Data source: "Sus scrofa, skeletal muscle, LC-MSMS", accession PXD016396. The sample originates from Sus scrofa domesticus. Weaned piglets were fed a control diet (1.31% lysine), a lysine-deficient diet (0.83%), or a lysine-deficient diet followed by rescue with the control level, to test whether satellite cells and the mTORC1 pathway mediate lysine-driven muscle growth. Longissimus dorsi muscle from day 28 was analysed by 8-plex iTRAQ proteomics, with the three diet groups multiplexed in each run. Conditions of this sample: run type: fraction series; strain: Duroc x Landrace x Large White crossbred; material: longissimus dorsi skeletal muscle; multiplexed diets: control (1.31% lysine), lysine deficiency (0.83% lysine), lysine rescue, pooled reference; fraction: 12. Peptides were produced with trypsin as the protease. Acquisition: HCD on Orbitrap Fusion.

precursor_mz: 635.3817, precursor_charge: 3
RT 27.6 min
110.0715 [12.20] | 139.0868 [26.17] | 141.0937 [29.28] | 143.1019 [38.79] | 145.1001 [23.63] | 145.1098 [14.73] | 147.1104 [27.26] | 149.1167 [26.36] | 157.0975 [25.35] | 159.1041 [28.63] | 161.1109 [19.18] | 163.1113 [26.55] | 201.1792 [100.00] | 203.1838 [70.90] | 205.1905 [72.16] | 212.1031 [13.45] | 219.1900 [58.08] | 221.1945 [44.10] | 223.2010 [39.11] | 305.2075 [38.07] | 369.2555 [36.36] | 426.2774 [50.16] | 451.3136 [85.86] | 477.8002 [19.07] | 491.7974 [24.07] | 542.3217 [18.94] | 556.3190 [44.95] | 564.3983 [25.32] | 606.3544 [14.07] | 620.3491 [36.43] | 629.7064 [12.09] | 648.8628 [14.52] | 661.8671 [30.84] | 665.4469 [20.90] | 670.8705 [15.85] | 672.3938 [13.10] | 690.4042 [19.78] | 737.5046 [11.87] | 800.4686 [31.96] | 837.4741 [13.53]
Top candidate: (itraq8)-K(itraq8)NMEQTIK(itraq8)
Est. probability: 99%
Calculated mass: 1903.1329 Da; Error: -5.0 ppm; Backbone bonds with an ion: 7 of 7; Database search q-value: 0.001
Identified fragments:
ion	m/z
intact tag	305.21
b1(2+)	369.26
b2(2+)	426.28
y1	451.31
b3(2+)	491.80
b4(2+)	556.32
y2	564.40
b5(2+)	620.35
precursor-NH3(3+)	629.71
b6-H2O(2+)	661.87
y3	665.45
b6(2+)	670.87
b1	737.50